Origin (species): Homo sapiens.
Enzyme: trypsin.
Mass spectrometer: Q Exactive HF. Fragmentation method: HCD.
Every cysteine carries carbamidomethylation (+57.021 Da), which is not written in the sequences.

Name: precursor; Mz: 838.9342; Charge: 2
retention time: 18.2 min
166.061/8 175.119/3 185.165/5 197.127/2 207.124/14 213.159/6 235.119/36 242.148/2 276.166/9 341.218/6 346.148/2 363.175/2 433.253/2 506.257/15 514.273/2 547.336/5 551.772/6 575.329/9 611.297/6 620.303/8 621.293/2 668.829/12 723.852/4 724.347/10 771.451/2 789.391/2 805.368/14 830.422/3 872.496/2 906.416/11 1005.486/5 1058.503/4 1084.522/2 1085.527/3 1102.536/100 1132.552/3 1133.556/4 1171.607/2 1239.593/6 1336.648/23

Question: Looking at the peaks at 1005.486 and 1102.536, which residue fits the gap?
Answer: The peaks are 97.050 apart, matching proline (P) with residue mass 97.053.

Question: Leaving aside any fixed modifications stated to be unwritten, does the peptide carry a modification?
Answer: None.

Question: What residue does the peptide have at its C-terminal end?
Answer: The residue is arginine (R).

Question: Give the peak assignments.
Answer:
175.119,y1
185.165,a2
197.127,int PV
207.124,int PH-28
213.159,b2
235.119,int PH
242.148,int LQ
276.166,y2
341.218,b3
363.175,int QPH
506.257,y4
547.336,a5
551.772,y10(2+)
575.329,b5
611.297,y11-18(2+)
620.303,y11(2+)
668.829,y12(2+)
723.852,y13-18(2+)
724.347,y13-17(2+)
771.451,b7
805.368,y7
830.422,p-17(2+)
872.496,b8
906.416,y8
1005.486,y9
1084.522,y10-18
1102.536,y10
1171.607,b11
1239.593,y11
1336.648,y12

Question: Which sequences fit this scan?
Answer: VLQPHPVTPSDTETR
Confidence: 99%

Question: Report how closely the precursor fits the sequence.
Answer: Expected m/z 838.9338; deviation +0.5 ppm.

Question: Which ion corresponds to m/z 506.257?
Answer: The ion at m/z 506.257 is y4, corresponding to the last 4 residues (TETR), charge 1+.

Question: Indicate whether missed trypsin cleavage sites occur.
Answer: None present.

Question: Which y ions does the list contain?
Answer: y1, y2, y4, y7, y8, y9, y10, y11 and y12.